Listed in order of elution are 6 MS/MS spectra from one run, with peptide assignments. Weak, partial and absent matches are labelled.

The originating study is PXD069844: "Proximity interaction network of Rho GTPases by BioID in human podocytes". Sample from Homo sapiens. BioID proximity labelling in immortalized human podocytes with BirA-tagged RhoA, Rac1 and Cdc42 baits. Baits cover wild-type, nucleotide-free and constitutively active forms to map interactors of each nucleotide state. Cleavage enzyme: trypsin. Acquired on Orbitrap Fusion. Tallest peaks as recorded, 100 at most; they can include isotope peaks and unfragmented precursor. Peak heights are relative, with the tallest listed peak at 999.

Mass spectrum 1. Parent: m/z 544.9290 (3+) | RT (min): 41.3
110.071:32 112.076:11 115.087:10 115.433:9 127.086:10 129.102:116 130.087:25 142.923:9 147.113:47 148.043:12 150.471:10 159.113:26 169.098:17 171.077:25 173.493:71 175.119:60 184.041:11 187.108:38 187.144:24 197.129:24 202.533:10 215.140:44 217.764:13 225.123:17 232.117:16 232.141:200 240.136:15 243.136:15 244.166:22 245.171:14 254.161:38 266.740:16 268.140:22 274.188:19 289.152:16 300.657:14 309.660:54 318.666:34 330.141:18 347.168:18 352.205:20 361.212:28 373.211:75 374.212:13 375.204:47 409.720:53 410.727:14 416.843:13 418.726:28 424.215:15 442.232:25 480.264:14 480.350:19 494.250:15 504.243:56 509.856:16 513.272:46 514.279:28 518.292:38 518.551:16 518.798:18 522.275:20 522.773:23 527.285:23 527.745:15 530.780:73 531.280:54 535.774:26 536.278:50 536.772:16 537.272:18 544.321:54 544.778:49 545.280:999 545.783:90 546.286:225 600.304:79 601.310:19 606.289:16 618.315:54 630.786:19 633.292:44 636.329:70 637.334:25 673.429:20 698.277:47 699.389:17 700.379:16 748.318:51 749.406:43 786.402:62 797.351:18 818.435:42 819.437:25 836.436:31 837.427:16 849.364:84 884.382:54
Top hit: RPHGSTLSVSAS(+79.97)PEK
Chance of being right: 0.98
Annotation: 110.07 immonium H, 129.10 y1-H2O, 130.09 y1-NH3, 147.11 y1, 187.11 y3^2, 254.16 b2, 268.14 b5^2, 300.66 y6-H3PO4^2, 309.66 b6-H2O^2, 318.67 b6^2, 373.21 y3, 374.21 y3 M+1, 375.20 b7^2, 409.72 b8-H2O^2, 418.73 b8^2, 442.23 y4-H3PO4, 513.27 y5-H3PO4, 514.28 y5-H3PO4 M+1, 600.30 y6-H3PO4, 601.31 y6-H3PO4 M+1, 618.32 b6-H2O, 630.79 b12^2, 636.33 b6, 637.33 b6 M+1, 698.28 y6, 749.41 b7, 786.40 y8-H3PO4, 797.35 y7, 818.44 b8-H2O, 819.44 b8-H2O M+1, 836.44 b8, 884.38 y8

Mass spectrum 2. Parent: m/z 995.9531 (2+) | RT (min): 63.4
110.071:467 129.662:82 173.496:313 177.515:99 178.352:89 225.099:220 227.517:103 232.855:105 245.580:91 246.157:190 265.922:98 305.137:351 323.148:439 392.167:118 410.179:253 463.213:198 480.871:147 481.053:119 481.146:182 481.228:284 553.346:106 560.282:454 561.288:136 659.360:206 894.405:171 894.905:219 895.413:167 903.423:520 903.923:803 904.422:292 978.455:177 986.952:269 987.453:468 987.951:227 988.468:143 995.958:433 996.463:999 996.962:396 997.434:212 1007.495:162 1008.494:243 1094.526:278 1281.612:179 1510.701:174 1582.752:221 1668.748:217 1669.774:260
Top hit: NAHSATT(+27.99)WSGQYVGGAEAR
Chance of being right: 0.20
Other possibilities: NAHSAT(+27.99)TWSGQYVGGAEAR, 0.20
The doubt is over which residue is modified.
Annotation, assuming the first: 110.07 immonium H, 225.10 int(HS), 246.16 y2, 305.14 b3-H2O, 323.15 b3, 392.17 b4-H2O, 410.18 b4, 463.21 b5-H2O, 560.28 y6, 561.29 y6 M+1, 894.41 y17-H2O^2, 894.91 y17-NH3^2, 895.41 y17-NH3^2 M+1, 903.42 y17^2, 903.92 y17^2 M+1, 904.42 y17^2 M+2, 986.95 p-H2O^2, 987.45 p-NH3^2, 987.95 p-NH3^2 M+1, 995.96 p^2, 996.46 p^2 M+1, 996.96 p^2 M+2, 1007.50 y10, 1094.53 y11, 1510.70 y14

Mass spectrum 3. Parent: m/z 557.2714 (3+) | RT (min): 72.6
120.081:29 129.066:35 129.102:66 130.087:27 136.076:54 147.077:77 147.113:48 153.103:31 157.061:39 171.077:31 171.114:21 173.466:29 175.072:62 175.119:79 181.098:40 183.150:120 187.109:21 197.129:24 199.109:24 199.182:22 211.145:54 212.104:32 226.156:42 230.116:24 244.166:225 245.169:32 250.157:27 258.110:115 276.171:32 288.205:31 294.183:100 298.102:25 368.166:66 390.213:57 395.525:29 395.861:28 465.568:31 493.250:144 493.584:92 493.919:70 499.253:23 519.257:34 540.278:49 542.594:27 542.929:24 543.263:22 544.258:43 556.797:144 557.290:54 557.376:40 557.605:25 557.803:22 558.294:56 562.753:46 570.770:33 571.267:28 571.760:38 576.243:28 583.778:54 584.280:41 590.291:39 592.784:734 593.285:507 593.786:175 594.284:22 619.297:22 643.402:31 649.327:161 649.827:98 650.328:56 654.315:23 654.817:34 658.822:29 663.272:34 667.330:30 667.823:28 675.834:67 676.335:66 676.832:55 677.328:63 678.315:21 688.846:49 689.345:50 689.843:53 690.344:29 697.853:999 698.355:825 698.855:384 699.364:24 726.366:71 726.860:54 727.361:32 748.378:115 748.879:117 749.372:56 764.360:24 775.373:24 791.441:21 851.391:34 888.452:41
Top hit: no confident match

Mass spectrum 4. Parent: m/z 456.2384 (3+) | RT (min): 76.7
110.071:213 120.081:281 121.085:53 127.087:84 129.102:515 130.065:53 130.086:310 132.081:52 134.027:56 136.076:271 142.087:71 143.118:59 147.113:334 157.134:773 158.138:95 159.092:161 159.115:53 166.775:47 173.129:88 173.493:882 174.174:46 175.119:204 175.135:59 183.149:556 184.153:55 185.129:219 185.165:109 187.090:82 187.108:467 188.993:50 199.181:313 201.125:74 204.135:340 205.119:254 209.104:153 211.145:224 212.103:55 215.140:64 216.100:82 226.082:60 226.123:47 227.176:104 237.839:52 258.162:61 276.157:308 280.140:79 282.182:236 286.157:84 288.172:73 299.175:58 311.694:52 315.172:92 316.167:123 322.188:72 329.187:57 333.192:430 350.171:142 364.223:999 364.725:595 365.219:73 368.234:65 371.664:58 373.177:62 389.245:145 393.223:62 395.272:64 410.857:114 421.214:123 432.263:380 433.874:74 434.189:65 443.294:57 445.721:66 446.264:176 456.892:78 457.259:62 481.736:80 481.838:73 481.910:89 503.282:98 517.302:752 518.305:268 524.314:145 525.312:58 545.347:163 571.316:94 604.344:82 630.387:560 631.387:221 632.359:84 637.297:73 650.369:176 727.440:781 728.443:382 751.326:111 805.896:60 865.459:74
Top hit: YK(+58.01)ASENAIVWK
Chance of being right: 0.75
Annotation: 129.10 y1-H2O, 130.09 y1-NH3, 136.08 immonium Y, 147.11 y1, 159.09 immonium W, 316.17 y2-NH3, 333.19 y2, 350.17 b2, 421.21 b3, 432.26 y3, 545.35 y4, 751.33 b6

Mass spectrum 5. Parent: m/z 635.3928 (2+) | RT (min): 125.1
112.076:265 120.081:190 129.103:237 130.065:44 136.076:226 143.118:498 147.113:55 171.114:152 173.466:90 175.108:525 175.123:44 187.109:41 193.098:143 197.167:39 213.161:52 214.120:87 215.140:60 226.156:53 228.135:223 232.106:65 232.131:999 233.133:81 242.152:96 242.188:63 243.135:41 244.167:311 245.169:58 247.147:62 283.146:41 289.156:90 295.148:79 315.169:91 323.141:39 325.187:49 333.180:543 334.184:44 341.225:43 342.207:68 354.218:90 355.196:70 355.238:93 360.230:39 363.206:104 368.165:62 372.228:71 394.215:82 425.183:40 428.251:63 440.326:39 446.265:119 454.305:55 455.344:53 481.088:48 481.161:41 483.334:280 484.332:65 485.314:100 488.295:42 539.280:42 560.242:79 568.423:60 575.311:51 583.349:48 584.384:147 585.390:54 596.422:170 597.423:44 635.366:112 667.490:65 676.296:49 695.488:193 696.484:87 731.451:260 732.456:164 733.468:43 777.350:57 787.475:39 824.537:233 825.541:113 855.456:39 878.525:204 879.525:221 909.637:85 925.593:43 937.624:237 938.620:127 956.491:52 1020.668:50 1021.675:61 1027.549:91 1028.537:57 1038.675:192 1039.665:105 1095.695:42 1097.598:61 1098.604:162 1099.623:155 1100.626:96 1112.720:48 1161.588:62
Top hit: unidentified

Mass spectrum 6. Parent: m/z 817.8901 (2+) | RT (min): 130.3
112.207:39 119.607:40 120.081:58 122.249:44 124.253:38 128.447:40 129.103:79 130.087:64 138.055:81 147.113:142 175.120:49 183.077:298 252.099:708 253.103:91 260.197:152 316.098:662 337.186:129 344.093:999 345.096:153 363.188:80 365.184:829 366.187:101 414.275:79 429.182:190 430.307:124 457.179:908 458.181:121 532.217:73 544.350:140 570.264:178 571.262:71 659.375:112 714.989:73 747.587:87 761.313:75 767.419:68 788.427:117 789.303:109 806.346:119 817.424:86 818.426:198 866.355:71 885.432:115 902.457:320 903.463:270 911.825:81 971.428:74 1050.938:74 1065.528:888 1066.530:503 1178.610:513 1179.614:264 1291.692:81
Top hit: (+27.99)-GPC(+58.01)IIYNEDNGIIK
Chance of being right: 0.90
Annotation: 129.10 y1-H2O, 130.09 y1-NH3, 147.11 y1, 183.08 b2, 260.20 y2, 316.10 a3, 344.09 b3, 345.10 b3 M+1, 429.18 a4, 430.31 y4, 457.18 b4, 458.18 b4 M+1, 544.35 y5, 570.26 b5, 571.26 b5 M+1, 659.38 y6, 788.43 y7, 885.43 y8-NH3, 902.46 y8, 903.46 y8 M+1, 1065.53 y9, 1066.53 y9 M+1, 1178.61 y10, 1179.61 y10 M+1, 1291.69 y11